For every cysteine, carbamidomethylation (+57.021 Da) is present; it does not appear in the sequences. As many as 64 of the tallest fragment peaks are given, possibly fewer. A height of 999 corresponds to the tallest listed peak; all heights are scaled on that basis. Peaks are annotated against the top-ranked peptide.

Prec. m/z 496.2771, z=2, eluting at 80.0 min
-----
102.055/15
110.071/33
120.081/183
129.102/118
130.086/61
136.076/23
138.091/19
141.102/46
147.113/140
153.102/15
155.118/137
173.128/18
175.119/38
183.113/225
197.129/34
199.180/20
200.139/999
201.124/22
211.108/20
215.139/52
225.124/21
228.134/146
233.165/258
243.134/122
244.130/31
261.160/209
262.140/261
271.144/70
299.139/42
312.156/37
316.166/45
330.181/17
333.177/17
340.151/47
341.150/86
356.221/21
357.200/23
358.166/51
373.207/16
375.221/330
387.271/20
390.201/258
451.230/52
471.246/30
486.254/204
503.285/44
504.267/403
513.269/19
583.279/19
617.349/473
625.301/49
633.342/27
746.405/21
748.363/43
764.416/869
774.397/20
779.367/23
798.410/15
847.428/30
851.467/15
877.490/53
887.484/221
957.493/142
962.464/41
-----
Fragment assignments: 102.055 (immonium E) | 120.081 (immonium F) | 129.102 (y1-H2O) | 130.086 (y1-NH3) | 147.113 (y1) | 200.139 (a2) | 211.108 (b2-NH3) | 215.139 (internal IE-CO) | 225.124 (internal IE-H2O) | 228.134 (b2) | 233.165 (internal LF-CO) | 243.134 (internal IE) | 244.130 (y2-H2O) | 261.160 (internal LF) | 262.140 (y2) | 375.221 (y3) | 390.201 (internal FIE) | 471.246 (internal IELD) | 486.254 (y4-H2O) | 503.285 (internal LFIE) | 504.267 (y4) | 617.349 (y5) | 746.405 (y6-H2O) | 764.416 (y6)
Possible peptides:
- NLFIELDK | almost certain, 99%
Modified residues: none
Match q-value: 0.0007
Observed mass: 990.540 Da

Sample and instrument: Sample conditions: organism: Cuerna striata; material: spermatostyles (pooled from several males); extract: SDS-PAGE gel slice, in-gel tryptic digest; fraction: gel slice 2. Proteins were proteolysed with trypsin. Instrument: Orbitrap Fusion Lumos.